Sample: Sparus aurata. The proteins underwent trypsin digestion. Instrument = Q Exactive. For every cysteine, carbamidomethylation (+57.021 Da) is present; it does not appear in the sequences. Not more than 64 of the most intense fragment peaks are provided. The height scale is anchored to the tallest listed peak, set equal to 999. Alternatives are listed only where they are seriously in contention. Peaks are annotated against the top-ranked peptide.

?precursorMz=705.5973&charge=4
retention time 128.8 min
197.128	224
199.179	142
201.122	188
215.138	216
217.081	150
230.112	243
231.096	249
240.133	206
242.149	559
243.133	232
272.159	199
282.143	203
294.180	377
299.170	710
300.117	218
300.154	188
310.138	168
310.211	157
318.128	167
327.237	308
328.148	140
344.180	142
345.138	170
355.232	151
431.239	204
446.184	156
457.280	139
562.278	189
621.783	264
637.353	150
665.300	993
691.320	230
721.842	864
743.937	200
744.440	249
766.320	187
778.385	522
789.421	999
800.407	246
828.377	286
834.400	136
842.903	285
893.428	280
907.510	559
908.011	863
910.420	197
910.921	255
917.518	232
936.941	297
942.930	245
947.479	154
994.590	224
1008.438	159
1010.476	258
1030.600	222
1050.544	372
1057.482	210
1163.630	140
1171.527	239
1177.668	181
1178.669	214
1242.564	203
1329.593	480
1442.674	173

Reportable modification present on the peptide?
No, there is none to report.

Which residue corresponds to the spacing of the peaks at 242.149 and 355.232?
Taking the difference yields 113.083, in agreement with leucine or isoleucine (L/I), residue mass 113.084.

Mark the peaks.
294.180 y2, 431.239 y3, 562.278 y4, 691.320 y5, 828.377 y6, 1057.482 y8, 1171.527 y9, 1242.564 y10, 621.783 y10^2+, 1329.593 y11, 665.300 y11^2+, 1442.674 y12, 721.842 y12^2+, 778.385 y13^2+, 842.903 y14^2+, 893.428 y15^2+, 936.941 y16^2+, 1010.476 y17^2+, 242.149 b3, 355.232 b4, 800.407 b8, 947.479 b9, 327.237 a4, 197.128 internal IT-H2O, 201.122 internal LS, 215.138 internal IT, 217.081 internal SE, 230.112 internal TQ, 231.096 internal TE, 243.133 internal EL, 272.159 internal GIT, 300.117 internal TSE-H2O, 318.128 internal TSE, 344.180 internal TEL, 345.138 internal SEQ, 446.184 internal TSEQ

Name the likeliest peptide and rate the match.
1. ALGITSEQFSTELLSANTQHEMHFK - 0.99

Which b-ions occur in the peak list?
b3, b4, b8 and b9.

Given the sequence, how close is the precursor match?
Calc. m/z 705.5972, error +0.2 ppm.